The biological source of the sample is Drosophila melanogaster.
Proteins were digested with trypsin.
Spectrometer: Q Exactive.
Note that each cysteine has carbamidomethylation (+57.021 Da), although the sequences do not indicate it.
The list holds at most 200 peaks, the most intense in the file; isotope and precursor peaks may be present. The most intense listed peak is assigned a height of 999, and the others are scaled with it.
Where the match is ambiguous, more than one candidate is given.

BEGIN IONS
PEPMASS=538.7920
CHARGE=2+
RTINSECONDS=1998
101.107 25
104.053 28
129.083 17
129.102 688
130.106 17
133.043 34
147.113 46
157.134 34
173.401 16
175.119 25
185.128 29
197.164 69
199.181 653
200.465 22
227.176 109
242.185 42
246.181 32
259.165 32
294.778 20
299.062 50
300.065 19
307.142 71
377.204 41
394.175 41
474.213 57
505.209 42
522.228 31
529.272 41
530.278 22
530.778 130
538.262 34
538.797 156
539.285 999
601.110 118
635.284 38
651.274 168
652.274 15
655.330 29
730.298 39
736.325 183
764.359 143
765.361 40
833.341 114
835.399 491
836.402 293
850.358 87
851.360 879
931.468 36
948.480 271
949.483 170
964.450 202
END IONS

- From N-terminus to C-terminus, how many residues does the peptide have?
  Peptide length = 9 residues.

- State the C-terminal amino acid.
  Lysine, written K.

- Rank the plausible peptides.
  1. KLALEQSCK (prob. 99%)

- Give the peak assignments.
  a1 (101.107) | y1-H2O (129.102) | y1-H2O iso1 (130.106) | Imm-C(cam) (133.043) | y1 (147.113) | b2 (242.185) | y2 (307.142) | b7-NH3²⁺ (377.204) | y3 (394.175) | y4-NH3 (505.209) | y4 (522.228) | y5 (651.274) | y5 iso1 (652.274) | y6 (764.359) | y6 iso1 (765.361) | y7 (835.399) | y7 iso1 (836.402) | y8-NH3 (931.468) | y8 (948.480) | y8 iso1 (949.483)